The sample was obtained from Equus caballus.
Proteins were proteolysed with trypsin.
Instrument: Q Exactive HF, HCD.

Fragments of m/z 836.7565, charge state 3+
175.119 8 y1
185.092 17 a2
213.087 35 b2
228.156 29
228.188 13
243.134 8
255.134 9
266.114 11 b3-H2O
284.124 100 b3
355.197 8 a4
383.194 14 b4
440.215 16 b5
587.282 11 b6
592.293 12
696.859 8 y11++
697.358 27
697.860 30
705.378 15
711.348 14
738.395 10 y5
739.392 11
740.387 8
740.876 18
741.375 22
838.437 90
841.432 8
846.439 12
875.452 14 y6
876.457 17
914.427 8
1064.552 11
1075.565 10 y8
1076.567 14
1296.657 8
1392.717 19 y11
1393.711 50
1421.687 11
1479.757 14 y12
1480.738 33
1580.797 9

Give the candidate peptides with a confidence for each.
DPAVGFLETVSPGYSIHTYLWR
Confidence: secure, 99%

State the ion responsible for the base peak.
m/z 284.124 is assigned as b3, that is, the first 3 residues (DPA), charge 1+.

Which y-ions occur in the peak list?
y1, y5, y6, y8, y11 and y12.

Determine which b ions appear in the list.
b2, b3, b4, b5 and b6.

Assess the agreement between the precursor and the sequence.
We calculate m/z 836.7568, so the error is -0.3 ppm.